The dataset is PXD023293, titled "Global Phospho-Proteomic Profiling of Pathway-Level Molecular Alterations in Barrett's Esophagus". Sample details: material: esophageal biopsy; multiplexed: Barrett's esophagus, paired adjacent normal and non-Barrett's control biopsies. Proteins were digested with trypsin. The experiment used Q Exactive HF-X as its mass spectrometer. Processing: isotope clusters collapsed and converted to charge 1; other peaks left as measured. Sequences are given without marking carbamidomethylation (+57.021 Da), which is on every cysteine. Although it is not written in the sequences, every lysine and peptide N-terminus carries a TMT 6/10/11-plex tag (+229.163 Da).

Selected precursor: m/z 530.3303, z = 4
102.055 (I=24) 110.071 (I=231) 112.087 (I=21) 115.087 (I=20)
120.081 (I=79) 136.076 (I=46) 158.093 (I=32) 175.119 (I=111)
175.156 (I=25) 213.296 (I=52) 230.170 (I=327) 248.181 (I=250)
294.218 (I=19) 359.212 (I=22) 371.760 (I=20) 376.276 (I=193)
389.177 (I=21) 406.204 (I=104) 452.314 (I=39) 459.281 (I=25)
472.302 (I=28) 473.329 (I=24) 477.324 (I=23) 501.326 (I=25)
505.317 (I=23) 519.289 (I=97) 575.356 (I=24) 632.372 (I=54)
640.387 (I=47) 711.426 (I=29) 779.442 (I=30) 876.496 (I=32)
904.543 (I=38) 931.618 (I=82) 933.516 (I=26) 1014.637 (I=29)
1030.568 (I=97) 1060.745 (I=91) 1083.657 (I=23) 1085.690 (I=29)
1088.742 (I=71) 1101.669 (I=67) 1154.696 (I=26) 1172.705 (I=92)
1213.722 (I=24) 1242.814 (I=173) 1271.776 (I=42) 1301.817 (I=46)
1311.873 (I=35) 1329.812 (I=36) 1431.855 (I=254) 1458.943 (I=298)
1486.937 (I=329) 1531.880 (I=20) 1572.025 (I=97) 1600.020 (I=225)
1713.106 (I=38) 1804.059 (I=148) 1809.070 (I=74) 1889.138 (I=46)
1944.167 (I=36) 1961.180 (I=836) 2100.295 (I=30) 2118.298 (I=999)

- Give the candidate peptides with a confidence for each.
  KSGKPGPFLLSGSR, 99%

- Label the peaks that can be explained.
  112.087: imm. R-NH3
120.081: imm. F
158.093: y1-NH3
175.119: y1
230.170: intact tag
294.218: b1^2+
389.177: y4-NH3
406.204: y4
519.289: y5
632.372: y6
779.442: y7
876.496: y8
933.516: y9
1030.568: y10
1060.745: a4
1088.742: b4
1242.814: b6
1458.943: a8
1486.937: b8
1531.880: y13
1572.025: a9
1600.020: b9
1713.106: b10
2118.298: precursor